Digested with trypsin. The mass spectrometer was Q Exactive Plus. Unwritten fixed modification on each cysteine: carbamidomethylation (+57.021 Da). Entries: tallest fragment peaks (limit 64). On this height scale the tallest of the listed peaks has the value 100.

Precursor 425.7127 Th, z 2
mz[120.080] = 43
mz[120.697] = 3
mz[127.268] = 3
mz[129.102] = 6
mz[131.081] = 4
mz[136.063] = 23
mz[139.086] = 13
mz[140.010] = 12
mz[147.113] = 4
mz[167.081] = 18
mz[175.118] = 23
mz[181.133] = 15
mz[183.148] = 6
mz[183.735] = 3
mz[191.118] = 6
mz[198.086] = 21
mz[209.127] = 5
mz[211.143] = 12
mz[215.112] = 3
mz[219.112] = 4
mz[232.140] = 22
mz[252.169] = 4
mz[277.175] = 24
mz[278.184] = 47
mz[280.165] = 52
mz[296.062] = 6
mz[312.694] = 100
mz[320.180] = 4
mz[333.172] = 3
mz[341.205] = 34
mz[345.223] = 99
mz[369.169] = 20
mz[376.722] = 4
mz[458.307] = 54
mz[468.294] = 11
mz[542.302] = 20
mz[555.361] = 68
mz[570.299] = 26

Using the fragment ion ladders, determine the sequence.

The precursor sits at m/z 425.7127 with charge 2+, so the neutral mass is 849.411 Da.

y series, read from the C-terminus, beginning at water plus a proton (19.018):
y1 175.118: +156.100 = R
y2 232.140: +57.022 = G
y3 345.223: +113.083 = L/I
y4 458.307: +113.084 = L/I
y5 555.361: +97.054 = P
Subtracting the last y ion from MH+: 295.06 = a gap (residues unknown)

Partial sequence: [295.06]PLLGR. I and L are not distinguished.

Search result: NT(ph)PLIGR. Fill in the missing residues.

The gap of 295.06 is NT(ph), calculated 295.057.
Peptide mass: 849.411 Da (calculated).

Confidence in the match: 99%
What each peak is: 345.223 is y3, 555.361 is y5, 458.307 is y4, 278.184 is y5++, 175.118 is y1, 232.140 is y2, 198.086 is b2-H3PO4, 211.143 is PL internal, 296.062 is b2, 183.148 is PL-CO internal, 376.722 is prec-H3PO4++, 215.112 is y2-NH3